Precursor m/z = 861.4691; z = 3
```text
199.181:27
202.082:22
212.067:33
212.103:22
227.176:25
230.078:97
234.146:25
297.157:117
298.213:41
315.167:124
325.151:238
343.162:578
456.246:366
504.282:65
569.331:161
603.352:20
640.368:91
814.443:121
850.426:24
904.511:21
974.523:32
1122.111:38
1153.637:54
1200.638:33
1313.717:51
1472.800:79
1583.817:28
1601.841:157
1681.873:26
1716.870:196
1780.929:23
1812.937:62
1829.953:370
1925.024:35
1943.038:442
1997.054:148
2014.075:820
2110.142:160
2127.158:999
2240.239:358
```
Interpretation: (+27.99)-NSLILAILDEYRPNKPNVGNVSK - leaning / NS(+27.99)LILAILDEYRPNKPNVGNVSK - doubtful
Species: Sordaria macrospora | Measured neutral mass: 2581.385 Da
Labelled peaks, taking the likeliest candidate: 199.181 internal LI-CO; 202.082 a2; 212.067 b2-H2O; 212.103 internal PN; 227.176 internal LI; 230.078 b2; 234.146 y2; 298.213 internal ILA; 315.167 a3; 325.151 b3-H2O; 343.162 b3; 456.246 b4; 504.282 y5; 569.331 b5; 603.352 y6; 640.368 b6; 814.443 y8; 850.426 y15-NH3(2+); 1153.637 y11; 1472.800 y13; 1601.841 y14; 1716.870 y15; 1812.937 y16-NH3; 1829.953 y16; 1925.024 y17-H2O; 1943.038 y17; 1997.054 y18-NH3; 2014.075 y18; 2110.142 y19-NH3; 2127.158 y19; 2240.239 y20

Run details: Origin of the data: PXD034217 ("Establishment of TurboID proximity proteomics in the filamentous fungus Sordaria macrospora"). Sample from Sordaria macrospora. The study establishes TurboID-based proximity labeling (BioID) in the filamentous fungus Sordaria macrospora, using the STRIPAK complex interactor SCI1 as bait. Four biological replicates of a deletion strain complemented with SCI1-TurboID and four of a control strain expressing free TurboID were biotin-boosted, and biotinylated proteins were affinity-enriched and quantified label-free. Sample conditions: material: mycelium; medium: Sordaria Westergaard's medium with 50 nM biotin and 40 mg/L arginine; time: 4 days growth; treatment: biotin boost 10 µM, 30 min; extract: biotin affinity purification (Strep-Tactin). Digestion protease: trypsin. For these measurements the instrument was Q Exactive HF. Note that fragments of known charge are reported as if singly charged.